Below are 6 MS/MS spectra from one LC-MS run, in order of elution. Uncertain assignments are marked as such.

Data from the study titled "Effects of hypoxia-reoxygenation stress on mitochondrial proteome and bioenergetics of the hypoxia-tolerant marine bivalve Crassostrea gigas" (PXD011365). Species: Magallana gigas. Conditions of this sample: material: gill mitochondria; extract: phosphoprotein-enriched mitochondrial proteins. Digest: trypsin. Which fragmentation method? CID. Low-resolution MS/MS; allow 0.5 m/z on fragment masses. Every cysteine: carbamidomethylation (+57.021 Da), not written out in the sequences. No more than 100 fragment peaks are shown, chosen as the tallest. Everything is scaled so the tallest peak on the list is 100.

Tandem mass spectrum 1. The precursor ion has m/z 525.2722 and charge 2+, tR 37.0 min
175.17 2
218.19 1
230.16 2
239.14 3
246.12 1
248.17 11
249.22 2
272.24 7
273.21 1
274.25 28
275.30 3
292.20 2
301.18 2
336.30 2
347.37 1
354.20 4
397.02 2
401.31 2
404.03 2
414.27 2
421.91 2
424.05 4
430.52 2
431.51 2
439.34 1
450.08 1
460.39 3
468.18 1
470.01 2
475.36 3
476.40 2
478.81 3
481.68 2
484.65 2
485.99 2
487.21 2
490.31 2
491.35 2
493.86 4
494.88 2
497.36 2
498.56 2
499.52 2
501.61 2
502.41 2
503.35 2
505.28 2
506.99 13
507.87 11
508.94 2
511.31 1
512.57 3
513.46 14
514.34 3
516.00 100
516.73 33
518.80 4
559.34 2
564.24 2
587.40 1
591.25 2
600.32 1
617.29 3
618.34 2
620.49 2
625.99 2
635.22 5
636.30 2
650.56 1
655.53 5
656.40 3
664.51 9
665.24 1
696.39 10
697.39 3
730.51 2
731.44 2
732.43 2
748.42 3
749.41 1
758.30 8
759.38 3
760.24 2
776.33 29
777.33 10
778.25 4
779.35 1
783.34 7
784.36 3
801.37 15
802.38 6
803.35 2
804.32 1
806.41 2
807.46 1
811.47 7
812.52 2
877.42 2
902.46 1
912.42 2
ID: unidentified
Observed mass: 1048.530 Da

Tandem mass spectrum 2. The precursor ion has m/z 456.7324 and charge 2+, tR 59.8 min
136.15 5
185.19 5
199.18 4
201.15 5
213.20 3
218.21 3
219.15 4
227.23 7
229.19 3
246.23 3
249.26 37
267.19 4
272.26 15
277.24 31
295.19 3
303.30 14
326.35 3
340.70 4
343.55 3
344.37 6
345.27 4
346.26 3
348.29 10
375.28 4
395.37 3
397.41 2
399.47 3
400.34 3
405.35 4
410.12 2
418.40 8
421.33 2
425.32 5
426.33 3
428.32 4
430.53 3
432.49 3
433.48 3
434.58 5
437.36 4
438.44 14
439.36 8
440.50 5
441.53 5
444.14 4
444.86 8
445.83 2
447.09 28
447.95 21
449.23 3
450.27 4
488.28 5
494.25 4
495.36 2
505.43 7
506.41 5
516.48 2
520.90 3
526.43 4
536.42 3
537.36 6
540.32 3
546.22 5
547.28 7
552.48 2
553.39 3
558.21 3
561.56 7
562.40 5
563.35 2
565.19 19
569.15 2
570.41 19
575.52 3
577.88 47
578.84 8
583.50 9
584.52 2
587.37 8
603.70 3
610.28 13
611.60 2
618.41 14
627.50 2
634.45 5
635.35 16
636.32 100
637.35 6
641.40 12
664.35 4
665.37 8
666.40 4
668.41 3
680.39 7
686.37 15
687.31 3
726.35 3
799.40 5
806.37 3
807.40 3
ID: LYAFDQR
Match confidence: 0.55
Could also be: another sequence or form, probability 0.45
Observed mass: 911.450 Da
Fragment matches: 136.15 (imm. Y), 249.26 (a_2), 277.24 (b_2), 303.30 (y_2), 348.29 (b_3), 418.40 (y_3), 565.19 (y_4), 610.28 (b_5), 618.41 (y_5-H2O), 636.32 (y_5), 637.35 (y_5 13C), 799.40 (y_6)

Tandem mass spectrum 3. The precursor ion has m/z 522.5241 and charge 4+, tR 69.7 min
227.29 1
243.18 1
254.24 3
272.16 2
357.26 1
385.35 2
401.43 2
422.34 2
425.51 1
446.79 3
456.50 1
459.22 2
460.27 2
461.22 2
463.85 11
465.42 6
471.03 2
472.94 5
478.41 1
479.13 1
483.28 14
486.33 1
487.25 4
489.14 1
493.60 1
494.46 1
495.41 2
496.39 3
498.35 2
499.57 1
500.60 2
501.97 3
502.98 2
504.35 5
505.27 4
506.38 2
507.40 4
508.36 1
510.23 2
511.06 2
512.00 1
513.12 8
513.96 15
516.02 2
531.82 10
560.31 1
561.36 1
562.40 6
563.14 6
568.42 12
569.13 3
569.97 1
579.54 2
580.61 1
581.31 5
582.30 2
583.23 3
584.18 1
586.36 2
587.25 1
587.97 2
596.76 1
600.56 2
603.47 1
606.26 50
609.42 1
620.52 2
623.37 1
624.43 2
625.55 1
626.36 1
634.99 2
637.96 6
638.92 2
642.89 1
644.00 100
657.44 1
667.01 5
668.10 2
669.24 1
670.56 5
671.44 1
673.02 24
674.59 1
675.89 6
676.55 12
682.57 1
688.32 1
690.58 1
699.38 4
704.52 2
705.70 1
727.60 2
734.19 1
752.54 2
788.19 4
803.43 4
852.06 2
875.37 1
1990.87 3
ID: ASLLQADSKNEELQIHYK
Match confidence: 0.95
Monoisotopic mass: 2086.0695 Da
Share of listed intensity explained: 49%
Cleavages seen: 6 of 17
Observed mass: 2086.067 Da
Fragment matches: 254.24 (b_3-H2O), 463.85 (y_11³⁺), 495.41 (b_5-H2O), 501.97 (y_12³⁺), 513.12 (b_5), 568.42 (y_14³⁺), 606.26 (y_15³⁺), 634.99 (b_12-H2O²⁺), 644.00 (b_12²⁺ or y_16³⁺), 673.02 (y_17³⁺), 699.38 (b_7), 788.19 (y_13²⁺)

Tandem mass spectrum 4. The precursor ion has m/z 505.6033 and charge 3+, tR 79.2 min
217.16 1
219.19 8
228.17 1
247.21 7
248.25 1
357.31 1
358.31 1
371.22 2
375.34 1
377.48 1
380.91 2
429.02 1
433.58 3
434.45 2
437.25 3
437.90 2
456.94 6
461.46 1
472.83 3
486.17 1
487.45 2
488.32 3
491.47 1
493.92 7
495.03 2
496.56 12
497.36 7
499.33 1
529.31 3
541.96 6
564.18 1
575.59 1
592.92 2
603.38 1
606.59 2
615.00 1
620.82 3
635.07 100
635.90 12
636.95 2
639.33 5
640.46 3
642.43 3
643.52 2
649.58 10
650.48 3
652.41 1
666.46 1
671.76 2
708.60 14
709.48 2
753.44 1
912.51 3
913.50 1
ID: VFGEAVPAHDVVFK
Match confidence: 0.75
Could also be: another sequence or form, probability 0.25
Observed mass: 1513.788 Da
Fragment matches: 219.19 (a_2), 247.21 (b_2), 456.94 (y_8²⁺), 472.83 (y_13³⁺), 541.96 (y_10²⁺), 606.59 (y_11²⁺), 635.07 (y_12²⁺), 708.60 (y_13²⁺), 912.51 (y_8), 913.50 (y_8 13C)

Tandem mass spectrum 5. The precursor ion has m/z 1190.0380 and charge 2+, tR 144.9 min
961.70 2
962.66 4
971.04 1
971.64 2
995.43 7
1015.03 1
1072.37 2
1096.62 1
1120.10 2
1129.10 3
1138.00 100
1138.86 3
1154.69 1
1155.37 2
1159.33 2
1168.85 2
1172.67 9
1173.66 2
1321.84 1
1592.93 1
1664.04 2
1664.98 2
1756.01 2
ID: unidentified
Observed mass: 2378.061 Da

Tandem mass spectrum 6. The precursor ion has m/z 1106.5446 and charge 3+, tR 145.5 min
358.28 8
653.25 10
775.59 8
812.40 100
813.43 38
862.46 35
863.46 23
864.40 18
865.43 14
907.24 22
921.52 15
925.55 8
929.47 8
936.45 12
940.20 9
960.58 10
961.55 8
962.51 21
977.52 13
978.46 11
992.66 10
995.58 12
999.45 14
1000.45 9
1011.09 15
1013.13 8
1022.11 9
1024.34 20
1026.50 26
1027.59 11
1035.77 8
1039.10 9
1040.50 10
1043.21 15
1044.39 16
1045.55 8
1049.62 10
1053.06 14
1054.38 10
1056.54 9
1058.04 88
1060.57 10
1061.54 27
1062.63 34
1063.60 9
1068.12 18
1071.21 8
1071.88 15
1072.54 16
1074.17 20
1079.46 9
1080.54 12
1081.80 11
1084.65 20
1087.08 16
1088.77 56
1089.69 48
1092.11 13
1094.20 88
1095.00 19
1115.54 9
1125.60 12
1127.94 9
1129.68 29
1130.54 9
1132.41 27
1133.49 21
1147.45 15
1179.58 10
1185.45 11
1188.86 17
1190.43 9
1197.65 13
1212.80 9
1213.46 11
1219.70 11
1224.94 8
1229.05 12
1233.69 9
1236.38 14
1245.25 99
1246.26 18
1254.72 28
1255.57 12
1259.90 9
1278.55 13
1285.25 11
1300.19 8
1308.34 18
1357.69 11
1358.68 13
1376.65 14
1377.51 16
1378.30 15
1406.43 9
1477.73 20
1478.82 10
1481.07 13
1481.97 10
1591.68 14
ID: no peptide assigned
Observed mass: 3316.612 Da